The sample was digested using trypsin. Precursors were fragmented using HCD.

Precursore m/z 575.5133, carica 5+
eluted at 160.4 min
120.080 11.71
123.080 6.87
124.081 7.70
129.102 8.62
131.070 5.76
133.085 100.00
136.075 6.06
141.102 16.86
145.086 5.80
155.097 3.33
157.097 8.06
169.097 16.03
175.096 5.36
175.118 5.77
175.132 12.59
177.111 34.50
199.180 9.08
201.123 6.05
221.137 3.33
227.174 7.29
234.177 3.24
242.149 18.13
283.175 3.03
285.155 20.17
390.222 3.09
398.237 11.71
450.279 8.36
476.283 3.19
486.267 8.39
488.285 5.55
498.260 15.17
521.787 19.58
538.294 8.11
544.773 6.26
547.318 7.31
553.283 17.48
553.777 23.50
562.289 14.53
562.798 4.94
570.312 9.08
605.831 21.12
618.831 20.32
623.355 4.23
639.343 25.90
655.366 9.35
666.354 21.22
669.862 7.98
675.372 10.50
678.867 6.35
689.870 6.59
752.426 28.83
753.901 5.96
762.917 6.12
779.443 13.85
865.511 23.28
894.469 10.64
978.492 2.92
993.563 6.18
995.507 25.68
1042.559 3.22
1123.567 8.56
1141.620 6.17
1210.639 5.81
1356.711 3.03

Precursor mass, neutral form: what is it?
2872.530 Da, calculated as (m/z − 1.00728) × 5.

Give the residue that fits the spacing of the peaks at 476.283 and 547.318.
The gap amounts to 71.035; the matching residue is alanine (A) at residue mass 71.037.

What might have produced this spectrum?
APPPLAAALAHEAVSQLLQTDLSEFRK, probability 99%

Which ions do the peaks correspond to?
995.51 is y8, 553.78 is y9-NH3 2+, 666.35 is y5, 605.83 is b13 2+, 618.83 is y10 2+, 242.15 is int. QL, 553.28 is y9-H2O 2+, 141.10 is a2, 169.10 is b2, 498.26 is y8 2+, 562.29 is y9 2+, 779.44 is y6, 120.08 is imm. F, 894.47 is y7, 675.37 is y11 2+, 655.37 is b14 2+, 570.31 is b12 2+, 199.18 is int. LL-CO, 129.10 is y1-H2O, 1123.57 is y9, 450.28 is y3, 547.32 is b6, 227.17 is int. LL, 689.87 is b15-H2O 2+, 762.92 is b16 2+, 201.12 is int. LS, 753.90 is b16-H2O 2+, 1210.64 is b13, 476.28 is b5, 390.22 is y6 2+, 978.49 is y8-NH3

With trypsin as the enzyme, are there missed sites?
missed=1; after R26.